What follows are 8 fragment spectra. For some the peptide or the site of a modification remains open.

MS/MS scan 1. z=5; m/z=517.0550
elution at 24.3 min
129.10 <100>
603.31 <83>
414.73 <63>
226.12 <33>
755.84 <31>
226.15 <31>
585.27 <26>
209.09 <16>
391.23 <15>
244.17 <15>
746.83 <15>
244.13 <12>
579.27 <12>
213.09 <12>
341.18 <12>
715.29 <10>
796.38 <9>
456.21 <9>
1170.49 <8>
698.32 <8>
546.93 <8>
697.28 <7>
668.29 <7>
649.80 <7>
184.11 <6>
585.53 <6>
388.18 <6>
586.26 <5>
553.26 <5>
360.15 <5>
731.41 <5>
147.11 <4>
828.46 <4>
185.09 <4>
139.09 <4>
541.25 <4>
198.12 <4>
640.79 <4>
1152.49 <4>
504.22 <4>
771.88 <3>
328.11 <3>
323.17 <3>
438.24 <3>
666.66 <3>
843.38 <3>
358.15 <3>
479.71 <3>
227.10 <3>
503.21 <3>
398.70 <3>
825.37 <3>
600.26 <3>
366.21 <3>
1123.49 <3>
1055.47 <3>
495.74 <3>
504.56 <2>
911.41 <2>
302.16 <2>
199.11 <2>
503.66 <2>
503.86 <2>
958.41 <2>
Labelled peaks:
m/z 129.10: y1-H2O
m/z 603.31: y5
m/z 414.73: y7++
m/z 226.12: b2-H2O
m/z 755.84: b14++
m/z 226.15: y2-H2O
m/z 585.27: b16+++
m/z 391.23: y3
m/z 244.17: y2
m/z 746.83: b14-H2O++
m/z 244.13: b2
m/z 213.09: PD internal
m/z 341.18: b3
m/z 796.38: b7
m/z 456.21: b4
m/z 546.93: b15+++
m/z 668.29: PDKPDD internal
m/z 388.18: DSGK internal
m/z 553.26: PDKPD internal
m/z 360.15: PDF internal
m/z 731.41: y6
m/z 147.11: y1
m/z 828.46: y7
m/z 185.09: PD-CO internal
m/z 771.88: y14++
m/z 328.11: PDD internal
m/z 323.17: b3-H2O
m/z 666.66: y18+++
m/z 227.10: b2-NH3
m/z 398.70: b7++
m/z 600.26: PDDSGK internal
m/z 366.21: y6++
m/z 911.41: b8
m/z 302.16: y5++
Top hit: DKPDKPDDKPDDSGKDPKPDFPK
Chance of being right: 0.99
Lower-ranked matches: none in contention

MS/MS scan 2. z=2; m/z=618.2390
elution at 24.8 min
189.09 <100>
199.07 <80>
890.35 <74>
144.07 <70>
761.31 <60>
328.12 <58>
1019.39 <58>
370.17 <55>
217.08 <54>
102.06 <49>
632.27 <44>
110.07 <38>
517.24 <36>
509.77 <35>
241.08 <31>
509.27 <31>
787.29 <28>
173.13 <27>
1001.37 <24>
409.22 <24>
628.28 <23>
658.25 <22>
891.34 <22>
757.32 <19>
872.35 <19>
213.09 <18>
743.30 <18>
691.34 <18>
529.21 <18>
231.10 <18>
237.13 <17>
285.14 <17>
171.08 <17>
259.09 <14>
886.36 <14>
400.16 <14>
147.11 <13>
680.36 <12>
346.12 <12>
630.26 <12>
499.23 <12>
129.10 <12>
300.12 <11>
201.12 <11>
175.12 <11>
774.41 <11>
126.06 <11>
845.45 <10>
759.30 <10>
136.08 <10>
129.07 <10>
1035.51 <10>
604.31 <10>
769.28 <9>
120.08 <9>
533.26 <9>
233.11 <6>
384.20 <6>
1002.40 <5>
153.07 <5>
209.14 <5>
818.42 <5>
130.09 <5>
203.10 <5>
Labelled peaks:
m/z 189.09: a2
m/z 199.07: b2-H2O
m/z 890.35: y7
m/z 761.31: y6
m/z 328.12: b3-H2O
m/z 1019.39: y8
m/z 370.17: y3
m/z 217.08: b2
m/z 102.06: imm. E
m/z 632.27: y5
m/z 110.07: imm. H
m/z 517.24: y4
m/z 241.08: EE-H2O internal
m/z 872.35: y7-H2O
m/z 213.09: TE-H2O internal
m/z 743.30: y6-H2O
m/z 529.21: EDFH internal
m/z 231.10: TE internal
m/z 237.13: HV internal
m/z 285.14: FH internal
m/z 259.09: EE internal
m/z 400.16: DFH internal
m/z 346.12: b3
m/z 499.23: y4-H2O
m/z 120.08: imm. F
m/z 233.11: y2
m/z 384.20: FHV internal
m/z 209.14: HV-CO internal
m/z 203.10: TE-CO internal
Top hit: DTEEEDFHVD
Chance of being right: 0.99
Lower-ranked matches: none in contention

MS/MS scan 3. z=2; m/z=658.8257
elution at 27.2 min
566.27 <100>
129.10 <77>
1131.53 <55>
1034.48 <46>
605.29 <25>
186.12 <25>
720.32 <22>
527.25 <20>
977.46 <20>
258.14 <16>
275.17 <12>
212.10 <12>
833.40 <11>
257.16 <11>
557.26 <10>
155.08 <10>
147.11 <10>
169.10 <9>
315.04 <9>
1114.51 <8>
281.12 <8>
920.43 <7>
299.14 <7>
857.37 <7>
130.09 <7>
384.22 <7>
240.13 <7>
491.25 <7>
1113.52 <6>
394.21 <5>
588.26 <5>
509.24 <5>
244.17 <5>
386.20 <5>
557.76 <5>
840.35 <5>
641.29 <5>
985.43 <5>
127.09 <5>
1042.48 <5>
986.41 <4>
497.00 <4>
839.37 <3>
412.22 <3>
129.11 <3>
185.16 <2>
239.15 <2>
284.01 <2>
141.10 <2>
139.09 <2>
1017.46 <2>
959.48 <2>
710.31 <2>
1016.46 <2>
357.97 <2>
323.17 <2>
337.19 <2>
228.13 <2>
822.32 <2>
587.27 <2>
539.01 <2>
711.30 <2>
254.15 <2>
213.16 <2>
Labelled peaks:
m/z 566.27: y11++
m/z 129.10: y1-H2O
m/z 1131.53: y11
m/z 1034.48: y10
m/z 605.29: y5
m/z 186.12: b2
m/z 720.32: y6
m/z 527.25: PGGSLD internal
m/z 977.46: y9
m/z 258.14: y2-NH3
m/z 275.17: y2
m/z 212.10: PGG internal
m/z 833.40: y7
m/z 257.16: y2-H2O
m/z 557.26: y11-H2O++
m/z 155.08: PG internal
m/z 147.11: y1
m/z 169.10: b2-NH3
m/z 1114.51: y11-NH3
m/z 920.43: y8
m/z 299.14: PGGS internal
m/z 130.09: y1-NH3
m/z 491.25: y4
m/z 1113.52: y11-H2O
m/z 588.26: y5-NH3
m/z 386.20: y3-H2O
m/z 557.76: y11-NH3++
m/z 127.09: PG-CO internal
m/z 1042.48: b11
m/z 412.22: PGGSL internal
m/z 1017.46: y10-NH3
m/z 1016.46: y10-H2O
m/z 323.17: b4-NH3
m/z 587.27: y5-H2O
Top hit: GKPGGSLDNSEQK
Chance of being right: 0.99
Lower-ranked matches: none in contention

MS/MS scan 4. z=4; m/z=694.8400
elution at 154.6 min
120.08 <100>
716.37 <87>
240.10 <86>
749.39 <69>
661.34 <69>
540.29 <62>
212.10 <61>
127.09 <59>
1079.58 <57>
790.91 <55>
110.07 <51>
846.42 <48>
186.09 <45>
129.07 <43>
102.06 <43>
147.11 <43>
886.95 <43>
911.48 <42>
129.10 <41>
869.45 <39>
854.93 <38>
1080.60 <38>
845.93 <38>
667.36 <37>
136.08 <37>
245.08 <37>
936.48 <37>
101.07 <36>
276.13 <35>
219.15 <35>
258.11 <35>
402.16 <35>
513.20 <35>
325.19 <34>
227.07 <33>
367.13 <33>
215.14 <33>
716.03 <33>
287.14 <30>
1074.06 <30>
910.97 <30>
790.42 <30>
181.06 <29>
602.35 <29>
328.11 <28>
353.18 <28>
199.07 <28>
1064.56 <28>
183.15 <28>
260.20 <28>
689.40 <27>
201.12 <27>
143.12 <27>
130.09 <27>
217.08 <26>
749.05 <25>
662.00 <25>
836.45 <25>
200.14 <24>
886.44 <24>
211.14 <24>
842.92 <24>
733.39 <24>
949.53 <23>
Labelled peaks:
m/z 120.08: imm. F
m/z 716.37: y18+++ iso1
m/z 749.39: y19+++ iso1
m/z 540.29: y9++
m/z 1079.58: y9
m/z 110.07: imm. H
m/z 102.06: a1
m/z 147.11: y1
m/z 886.95: y15++ iso1
m/z 129.10: y1-H2O
m/z 869.45: y7
m/z 136.08: imm. Y
m/z 245.08: b2
m/z 101.07: imm. Q
m/z 402.16: DTGQ internal
m/z 513.20: b5-H2O
m/z 227.07: b2-H2O
m/z 716.03: y18+++
m/z 287.14: TGQ internal
m/z 328.11: b3-H2O
m/z 260.20: y2
m/z 130.09: y1-NH3
m/z 217.08: a2
m/z 749.05: y19+++
m/z 886.44: y15++
m/z 842.92: y14++
Top hit: EDTGQVFQVSHSFPHPLYDMSLLK via the M+1 peak
Chance of being right: 0.70
Lower-ranked matches: EDTGQVFQ(deam)VSHSFPHPLYDMSLLK [0.15]
The 1 Da shift has two readings: isotope or deamidation.

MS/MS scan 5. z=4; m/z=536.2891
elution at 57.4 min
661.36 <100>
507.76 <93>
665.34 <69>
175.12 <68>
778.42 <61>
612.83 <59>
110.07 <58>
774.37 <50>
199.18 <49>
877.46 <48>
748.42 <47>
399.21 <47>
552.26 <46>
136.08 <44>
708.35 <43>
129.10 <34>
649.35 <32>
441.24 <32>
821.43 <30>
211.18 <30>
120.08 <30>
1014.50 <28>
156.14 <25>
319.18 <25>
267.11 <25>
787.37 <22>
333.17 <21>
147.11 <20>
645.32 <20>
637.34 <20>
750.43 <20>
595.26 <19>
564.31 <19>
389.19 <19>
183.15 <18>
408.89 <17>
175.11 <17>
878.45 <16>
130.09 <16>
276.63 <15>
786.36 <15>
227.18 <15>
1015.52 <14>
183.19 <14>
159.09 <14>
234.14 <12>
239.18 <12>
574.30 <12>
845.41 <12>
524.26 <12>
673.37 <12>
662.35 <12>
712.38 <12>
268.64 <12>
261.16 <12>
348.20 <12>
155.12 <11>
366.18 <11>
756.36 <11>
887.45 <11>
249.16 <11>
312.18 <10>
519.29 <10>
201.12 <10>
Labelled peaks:
m/z 661.36: y11++
m/z 507.76: y8++
m/z 175.12: y1
m/z 612.83: y10++
m/z 110.07: imm. H
m/z 199.18: LL-CO internal
m/z 877.46: y7
m/z 748.42: y6
m/z 399.21: y3
m/z 136.08: imm. Y
m/z 708.35: b6
m/z 649.35: y5
m/z 441.24: y11+++
m/z 821.43: b7
m/z 267.11: HE internal
m/z 595.26: b5
m/z 564.31: y9++
m/z 408.89: y10+++
m/z 227.18: LL internal
m/z 574.30: PPIHE internal
m/z 673.37: PPIHEV internal
m/z 268.64: y4++
m/z 348.20: PIH internal
m/z 366.18: HEV internal
m/z 312.18: y2
Top hit: (carb)-PGPHYLLPPIHEVIHSHR
Chance of being right: 0.99
Lower-ranked matches: none in contention

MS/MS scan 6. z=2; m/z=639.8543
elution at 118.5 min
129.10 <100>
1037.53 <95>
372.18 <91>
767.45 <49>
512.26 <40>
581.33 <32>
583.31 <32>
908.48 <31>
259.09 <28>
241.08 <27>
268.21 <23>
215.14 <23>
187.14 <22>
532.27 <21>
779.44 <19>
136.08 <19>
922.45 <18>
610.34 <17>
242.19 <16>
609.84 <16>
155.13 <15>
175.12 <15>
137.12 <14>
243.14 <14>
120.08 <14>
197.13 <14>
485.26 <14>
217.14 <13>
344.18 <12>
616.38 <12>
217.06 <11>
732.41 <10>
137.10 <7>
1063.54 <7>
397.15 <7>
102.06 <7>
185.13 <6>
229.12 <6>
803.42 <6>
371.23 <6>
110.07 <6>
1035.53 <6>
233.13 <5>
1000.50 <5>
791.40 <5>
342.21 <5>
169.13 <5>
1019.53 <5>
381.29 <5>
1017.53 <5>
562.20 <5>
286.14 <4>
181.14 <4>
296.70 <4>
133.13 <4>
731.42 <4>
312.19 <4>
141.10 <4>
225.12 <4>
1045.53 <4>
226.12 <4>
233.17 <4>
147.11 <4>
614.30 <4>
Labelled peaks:
m/z 1037.53: y8
m/z 583.31: y9++
m/z 908.48: y7
m/z 779.44: y6
m/z 136.08: imm. Y
m/z 242.19: b2
m/z 175.12: y1
m/z 616.38: y5
m/z 102.06: imm. E
m/z 371.23: b3
m/z 791.40: b6
Top hit: LKEEYQSLIR
Chance of being right: 0.90
Lower-ranked matches: KLEQ(deam)YMLKPK [0.05]

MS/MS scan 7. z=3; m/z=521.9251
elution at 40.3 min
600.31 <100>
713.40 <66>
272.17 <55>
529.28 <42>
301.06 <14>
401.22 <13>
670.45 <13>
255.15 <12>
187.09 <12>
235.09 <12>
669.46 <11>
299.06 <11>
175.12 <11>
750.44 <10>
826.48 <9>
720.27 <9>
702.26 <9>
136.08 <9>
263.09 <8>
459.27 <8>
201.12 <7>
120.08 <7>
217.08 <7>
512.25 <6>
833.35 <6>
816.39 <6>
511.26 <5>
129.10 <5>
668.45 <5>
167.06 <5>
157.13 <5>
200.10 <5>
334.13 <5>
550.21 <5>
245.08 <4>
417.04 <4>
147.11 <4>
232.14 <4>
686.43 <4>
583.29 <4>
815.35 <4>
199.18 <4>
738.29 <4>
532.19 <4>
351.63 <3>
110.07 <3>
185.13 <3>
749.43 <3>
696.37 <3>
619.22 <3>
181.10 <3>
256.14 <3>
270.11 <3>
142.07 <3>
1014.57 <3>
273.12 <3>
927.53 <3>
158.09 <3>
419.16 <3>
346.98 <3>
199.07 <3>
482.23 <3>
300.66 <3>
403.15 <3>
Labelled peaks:
m/z 600.31: y5
m/z 713.40: y6
m/z 272.17: y2
m/z 529.28: y4
m/z 401.22: y3
m/z 255.15: y2-NH3
m/z 235.09: a2
m/z 175.12: y1
m/z 826.48: y7
m/z 720.27: b7-H2O
m/z 263.09: b2
m/z 217.08: SE internal
m/z 512.25: y4-NH3
m/z 833.35: b8-H2O
m/z 511.26: y4-H2O
m/z 157.13: LA-CO internal
m/z 200.10: AQ internal
m/z 334.13: b3
m/z 550.21: b5
m/z 245.08: b2-H2O
m/z 583.29: y5-NH3
m/z 738.29: b7
m/z 532.19: b5-H2O
m/z 185.13: LA internal
m/z 696.37: y6-NH3
m/z 619.22: b6-H2O
m/z 256.14: y4-H2O++
m/z 1014.57: y9
m/z 927.53: y8
m/z 158.09: y1-NH3
m/z 419.16: MASE internal
m/z 199.07: SE-H2O internal
m/z 300.66: y5++
m/z 403.15: b4-H2O
Top hit: MMASESTLLAQEPR
Chance of being right: 0.99
Lower-ranked matches: none in contention

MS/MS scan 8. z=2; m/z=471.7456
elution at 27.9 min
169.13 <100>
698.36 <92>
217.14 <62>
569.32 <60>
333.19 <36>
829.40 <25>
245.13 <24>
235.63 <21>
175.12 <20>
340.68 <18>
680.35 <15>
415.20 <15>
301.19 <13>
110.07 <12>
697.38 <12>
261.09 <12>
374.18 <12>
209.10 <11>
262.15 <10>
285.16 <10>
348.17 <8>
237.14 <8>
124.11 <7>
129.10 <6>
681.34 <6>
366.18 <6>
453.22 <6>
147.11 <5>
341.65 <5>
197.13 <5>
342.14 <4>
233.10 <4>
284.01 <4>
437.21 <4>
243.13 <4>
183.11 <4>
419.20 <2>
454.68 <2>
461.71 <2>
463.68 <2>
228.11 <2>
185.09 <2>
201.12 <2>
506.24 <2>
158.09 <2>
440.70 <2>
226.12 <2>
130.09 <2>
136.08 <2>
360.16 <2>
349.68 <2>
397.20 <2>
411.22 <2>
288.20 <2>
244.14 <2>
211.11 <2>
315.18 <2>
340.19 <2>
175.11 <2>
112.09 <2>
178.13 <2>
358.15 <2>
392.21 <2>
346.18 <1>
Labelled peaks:
m/z 698.36: y6
m/z 217.14: a2
m/z 569.32: y5
m/z 333.19: y3
m/z 829.40: y7
m/z 245.13: b2
m/z 235.63: y4++
m/z 175.12: y1
m/z 340.68: y6-H2O++
m/z 680.35: y6-H2O
m/z 415.20: y7++
m/z 110.07: imm. H
m/z 261.09: MQ(deam) internal
m/z 374.18: b3
m/z 209.10: HA internal
m/z 262.15: y2
m/z 285.16: y5++
m/z 237.14: VH internal
m/z 681.34: b6
m/z 366.18: Q(deam)VH internal
m/z 453.22: y4-NH3
m/z 233.10: MQ(deam)-CO internal
m/z 158.09: y1-NH3
m/z 360.16: MQ(deam)V internal
m/z 349.68: y6++
m/z 244.14: y2-H2O
m/z 315.18: y3-H2O
m/z 112.09: imm. R-NH3
m/z 346.18: a3
Top hit: LMQ(deam)VHASR
Chance of being right: 0.99
Lower-ranked matches: none in contention

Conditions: This sample is of Homo sapiens origin. Fragmentation used: HCD.